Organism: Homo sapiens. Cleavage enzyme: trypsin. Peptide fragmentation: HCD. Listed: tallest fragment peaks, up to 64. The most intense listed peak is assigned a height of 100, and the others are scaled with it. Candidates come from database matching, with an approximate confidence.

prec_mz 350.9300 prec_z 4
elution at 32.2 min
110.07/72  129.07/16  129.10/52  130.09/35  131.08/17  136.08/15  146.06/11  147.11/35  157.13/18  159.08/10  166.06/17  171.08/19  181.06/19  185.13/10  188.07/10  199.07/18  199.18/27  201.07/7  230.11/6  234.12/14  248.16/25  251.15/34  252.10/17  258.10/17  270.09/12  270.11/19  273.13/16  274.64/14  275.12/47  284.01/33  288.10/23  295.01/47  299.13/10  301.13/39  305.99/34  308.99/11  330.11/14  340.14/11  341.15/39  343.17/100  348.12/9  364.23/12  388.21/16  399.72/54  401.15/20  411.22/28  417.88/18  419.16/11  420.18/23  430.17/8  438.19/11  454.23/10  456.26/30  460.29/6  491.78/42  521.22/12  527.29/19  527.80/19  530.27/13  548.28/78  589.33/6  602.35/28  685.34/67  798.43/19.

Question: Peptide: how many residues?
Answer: 12 residues in total.

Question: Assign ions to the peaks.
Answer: 110.07 (immonium H); 129.10 (y1-H2O); 130.09 (y1-NH3); 131.08 (internal SA-CO); 136.08 (immonium Y); 146.06 (a1); 147.11 (y1); 157.13 (internal AL-CO); 159.08 (internal SA); 185.13 (internal AL); 230.11 (internal SAA); 248.16 (y2); 251.15 (internal IH); 273.13 (internal HY-CO); 274.64 (y4++); 275.12 (internal HH); 301.13 (internal HY); 330.11 (b3-H2O); 343.17 (y5++); 348.12 (b3); 364.23 (internal LIH); 388.21 (internal IHH); 399.72 (y6++); 401.15 (b4-H2O); 411.22 (y3); 419.16 (b4); 438.19 (internal HHY); 456.26 (y7++); 491.78 (y8++); 527.29 (y9++); 527.80 (y9++ M+1); 530.27 (y4-H2O); 548.28 (y4); 685.34 (y5); 798.43 (y6)

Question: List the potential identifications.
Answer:
1. (ac)-MSSAALIHHYTK (99%)

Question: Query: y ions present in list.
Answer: y1, y2, y3, y4, y5, y6, y7, y8 and y9.